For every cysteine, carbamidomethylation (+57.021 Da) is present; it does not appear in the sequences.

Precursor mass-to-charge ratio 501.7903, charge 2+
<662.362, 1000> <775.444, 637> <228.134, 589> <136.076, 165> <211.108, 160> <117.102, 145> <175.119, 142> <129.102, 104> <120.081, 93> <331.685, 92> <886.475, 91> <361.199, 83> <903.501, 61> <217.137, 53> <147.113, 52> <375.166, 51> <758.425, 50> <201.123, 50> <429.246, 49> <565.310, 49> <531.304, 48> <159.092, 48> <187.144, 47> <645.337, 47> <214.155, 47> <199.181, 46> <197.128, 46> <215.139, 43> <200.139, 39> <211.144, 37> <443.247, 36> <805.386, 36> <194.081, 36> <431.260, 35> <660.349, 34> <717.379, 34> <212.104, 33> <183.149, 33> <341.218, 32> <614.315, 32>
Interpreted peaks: 175.119 [y1 +R] | 565.310 [y4 +NYL] | 662.362 [y5 +P] | 331.685 [y5++] | 775.444 [y6 +L] | 903.501 [y7 +Q] | 228.134 [b2 +VQ] | 341.218 [b3 +L] | 645.337 [y5-NH3] | 758.425 [y6-NH3] | 886.475 [y7-NH3] | 211.108 [b2-NH3] | 200.139 [a2] | 183.149 [int. LP-CO] | 211.144 [int. LP] | 212.104 [int. PN] | 375.166 [int. PNY] | 136.076 [immonium Y]
What it could be:
* VQLPNYLR - high, 98%
Modified residues: none; Molecular formula: C46H75N13O12; Precursor error: +0.2 ppm; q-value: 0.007; Neutral mass: 1001.566 Da; Order not shown by the fragments: N5-L7

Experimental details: Proteins were proteolysed with trypsin. MS used: Orbitrap Fusion Lumos.